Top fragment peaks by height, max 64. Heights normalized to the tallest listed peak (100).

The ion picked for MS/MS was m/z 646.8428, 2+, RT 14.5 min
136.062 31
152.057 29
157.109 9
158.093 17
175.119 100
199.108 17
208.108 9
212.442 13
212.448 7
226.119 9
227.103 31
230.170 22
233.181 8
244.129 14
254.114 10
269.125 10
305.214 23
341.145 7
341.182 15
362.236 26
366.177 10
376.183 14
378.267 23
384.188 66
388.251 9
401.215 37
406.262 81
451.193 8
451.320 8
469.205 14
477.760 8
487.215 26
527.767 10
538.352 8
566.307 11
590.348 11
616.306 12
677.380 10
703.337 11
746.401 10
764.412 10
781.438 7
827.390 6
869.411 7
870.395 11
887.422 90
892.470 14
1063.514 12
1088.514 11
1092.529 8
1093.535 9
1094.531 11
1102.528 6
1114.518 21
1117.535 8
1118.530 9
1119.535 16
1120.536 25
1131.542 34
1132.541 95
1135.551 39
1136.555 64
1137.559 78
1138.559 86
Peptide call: (tmtpro)-TPSSSQPER (prob. 99%)
Mods: a TMTpro tag on the N-terminus
Precursor error: +1.4 ppm
Explained intensity: 39%
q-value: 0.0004
Protein's organism: Mus musculus
Observed mass: 1291.671 Da
Interpreted peaks: y1 = 175.12, y8 = 887.42, b1 = 406.26, y3-NH3 = 384.19, y3 = 401.22, int(PSSSQ) = 487.22, a1 = 378.27, tag ion = 305.21, y1-NH3 = 158.09, b6 = 892.47, y5 = 616.31, y8-NH3 = 870.40, y6 = 703.34, b3 = 590.35, b4 = 677.38, b5 = 764.41, b5-H2O = 746.40, y1-H2O = 157.11, y8-H2O = 869.41

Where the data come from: Biological source: Mus musculus. The sample: run type: fraction series; material: leukemia cells from xenograft; health: CRLF2-rearranged Ph-like B-cell acute lymphoblastic leukemia; treatment: ruxolitinib in vivo; extract: TiO2 phosphopeptide enrichment; mixed channels: ruxolitinib 0, 3, 7, 28, 56 days in two xenograft models; fraction: 16. Protein digestion was performed with trypsin. Instrument used: Q Exactive HF. Fragmentation used: HCD.